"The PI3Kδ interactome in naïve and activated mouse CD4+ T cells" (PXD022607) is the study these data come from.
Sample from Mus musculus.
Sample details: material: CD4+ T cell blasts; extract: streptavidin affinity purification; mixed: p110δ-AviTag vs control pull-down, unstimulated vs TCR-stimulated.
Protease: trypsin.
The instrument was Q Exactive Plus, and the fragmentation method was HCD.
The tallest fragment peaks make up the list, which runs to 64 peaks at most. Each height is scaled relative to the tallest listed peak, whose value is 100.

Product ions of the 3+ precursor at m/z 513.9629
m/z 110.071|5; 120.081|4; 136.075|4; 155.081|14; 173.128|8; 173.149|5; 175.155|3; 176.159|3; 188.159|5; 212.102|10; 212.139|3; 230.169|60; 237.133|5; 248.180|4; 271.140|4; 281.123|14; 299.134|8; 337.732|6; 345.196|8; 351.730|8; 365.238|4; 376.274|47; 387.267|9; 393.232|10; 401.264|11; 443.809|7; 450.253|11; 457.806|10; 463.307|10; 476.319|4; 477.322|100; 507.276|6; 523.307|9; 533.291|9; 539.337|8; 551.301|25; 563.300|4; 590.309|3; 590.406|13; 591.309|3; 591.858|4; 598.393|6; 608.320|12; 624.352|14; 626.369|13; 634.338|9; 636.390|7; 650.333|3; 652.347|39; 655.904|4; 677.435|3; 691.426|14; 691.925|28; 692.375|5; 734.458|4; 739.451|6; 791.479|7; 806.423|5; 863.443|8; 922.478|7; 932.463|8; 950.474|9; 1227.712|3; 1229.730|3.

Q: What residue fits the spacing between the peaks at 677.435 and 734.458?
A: The residue matching the gap of 57.023 is glycine (G), residue mass 57.021.

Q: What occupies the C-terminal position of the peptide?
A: That is lysine (K).

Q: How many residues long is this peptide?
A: It has 11 residues.

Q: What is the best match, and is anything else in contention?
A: {"[+229.1629]-YGTTPGGSITK[+229.1629]": 0.99}

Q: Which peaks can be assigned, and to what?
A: 376.27 = y1, 477.32 = y2, 590.41 = y3, 677.44 = y4, 734.46 = y5, 791.48 = y6, 393.23 = b1, 450.25 = b2, 551.30 = b3, 652.35 = b4, 806.42 = b6, 863.44 = b7, 950.47 = b8, 533.29 = b3-18, 634.34 = b4-18, 932.46 = b8-18, 365.24 = a1, 523.31 = a3, 624.35 = a4, 922.48 = a8, 155.08 = PG internal, 212.10 = PGG internal, 299.13 = PGGS internal, 136.08 = immonium Y, 230.17 = whole tag

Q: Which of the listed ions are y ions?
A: y1, y2, y3, y4, y5 and y6.

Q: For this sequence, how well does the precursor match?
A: Theoretical m/z = 513.9643, thus error = -2.7 ppm.